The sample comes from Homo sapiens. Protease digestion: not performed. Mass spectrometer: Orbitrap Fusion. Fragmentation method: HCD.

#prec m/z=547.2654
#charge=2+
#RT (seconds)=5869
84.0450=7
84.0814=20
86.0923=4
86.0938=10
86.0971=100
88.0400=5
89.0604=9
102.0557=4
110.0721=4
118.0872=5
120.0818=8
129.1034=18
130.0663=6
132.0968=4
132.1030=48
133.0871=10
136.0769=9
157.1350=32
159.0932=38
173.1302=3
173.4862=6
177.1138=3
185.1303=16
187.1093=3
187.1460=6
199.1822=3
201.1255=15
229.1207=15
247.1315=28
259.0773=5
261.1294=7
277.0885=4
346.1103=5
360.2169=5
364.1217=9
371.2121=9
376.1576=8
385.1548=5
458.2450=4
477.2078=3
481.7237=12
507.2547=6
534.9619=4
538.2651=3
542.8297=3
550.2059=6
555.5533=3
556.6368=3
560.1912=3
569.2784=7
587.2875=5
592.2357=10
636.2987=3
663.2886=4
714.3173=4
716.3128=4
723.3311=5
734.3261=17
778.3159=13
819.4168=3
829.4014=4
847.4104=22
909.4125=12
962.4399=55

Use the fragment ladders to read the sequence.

Neutral precursor mass: 1092.516 Da, from m/z 547.2654 at charge 2+.

With water plus a proton (19.018) as the starting point, the y ladder from the C-terminus reads:
y1 132.1030: +113.0852 = L/I
y2 247.1315: +115.0285 = D
y3 360.2169: +113.0854 = L/I
y4 507.2547: +147.0378 = M(+15.99)
y5 636.2987: +129.0440 = E
y6 723.3311: +87.0324 = S
y7 909.4125: +186.0814 = W
From the last y ion to the whole peptide (MH+): 184.11 = a gap that may be A + L/I (this step gives no order)

Reading the b ions from the N-terminus, with a proton (1.007) as the start:
b2 185.1303: +184.1230 = a gap that may be A + L/I (this step gives no order)
b3 371.2121: +186.0818 = W
b4 458.2450: +87.0329 = S
b5 587.2875: +129.0425 = E
b6 734.3261: +147.0386 = M(+15.99)
b7 847.4104: +113.0843 = L/I
b8 962.4399: +115.0295 = D
Difference between MH+ less water and the last b ion: 113.07 = L/I

So far the sequence reads [184.1230 Da]WSEM(+15.99)LDL, with masses in place of the unread parts. I and L are not distinguished.

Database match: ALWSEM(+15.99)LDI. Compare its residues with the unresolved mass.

- AL: calculated 184.121, observed 184.1230
Total: 1092.516 Da calculated, 1092.516 Da from the precursor.

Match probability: 99%
Peak labels: 132.10 y1 +I; 247.13 y2 +D; 360.22 y3 +L; 507.25 y4 +M(+15.99); 636.30 y5 +E; 723.33 y6 +S; 909.41 y7 +W; 185.13 b2 +AL; 371.21 b3 +W; 458.25 b4 +S; 587.29 b5 +E; 734.33 b6 +M(+15.99); 847.41 b7 +L; 962.44 b8 +D; 229.12 y2-H2O; 569.28 b5-H2O; 716.31 b6-H2O; 829.40 b7-H2O; 157.14 a2; 819.42 a7; 538.27 p-H2O 2+; 259.08 int. EM(+15.99)-H2O; 261.13 int. M(+15.99)L; 277.09 int. EM(+15.99); 346.11 int. SEM(+15.99)-H2O; 364.12 int. SEM(+15.99); 376.16 int. M(+15.99)LD; 477.21 int. SEM(+15.99)L; 550.21 int. WSEM(+15.99); 84.05 imm(E-H2O); 86.10 imm(L/I); 88.04 imm(D); 102.06 imm(E); 159.09 imm(W)